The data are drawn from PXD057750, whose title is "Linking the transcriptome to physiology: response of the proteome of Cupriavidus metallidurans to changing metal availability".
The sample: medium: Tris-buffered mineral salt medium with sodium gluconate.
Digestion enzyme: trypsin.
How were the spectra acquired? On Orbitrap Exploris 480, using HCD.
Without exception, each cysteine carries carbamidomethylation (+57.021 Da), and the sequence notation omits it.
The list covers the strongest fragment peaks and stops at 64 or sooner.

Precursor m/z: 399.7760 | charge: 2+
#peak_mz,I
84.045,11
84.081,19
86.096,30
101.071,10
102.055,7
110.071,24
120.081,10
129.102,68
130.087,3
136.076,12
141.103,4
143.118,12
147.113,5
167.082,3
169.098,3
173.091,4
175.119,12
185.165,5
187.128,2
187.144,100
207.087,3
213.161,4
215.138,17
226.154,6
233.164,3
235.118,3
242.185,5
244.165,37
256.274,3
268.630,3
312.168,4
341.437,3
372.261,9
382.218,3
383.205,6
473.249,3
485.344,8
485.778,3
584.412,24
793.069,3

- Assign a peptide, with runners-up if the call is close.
  TIVLKPK
Probability correct: 0.99
Not ruled out: none

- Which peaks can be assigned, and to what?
  84.08 is immonium K-17, 86.10 is immonium L/I, 129.10 is y1-18, 130.09 is y1-17, 147.11 is y1, 185.17 is IV-28 internal, 187.14 is a2, 213.16 is IV internal, 215.14 is b2, 226.15 is y2-18, 242.19 is LK internal, 244.17 is y2, 372.26 is y3, 485.34 is y4, 584.41 is y5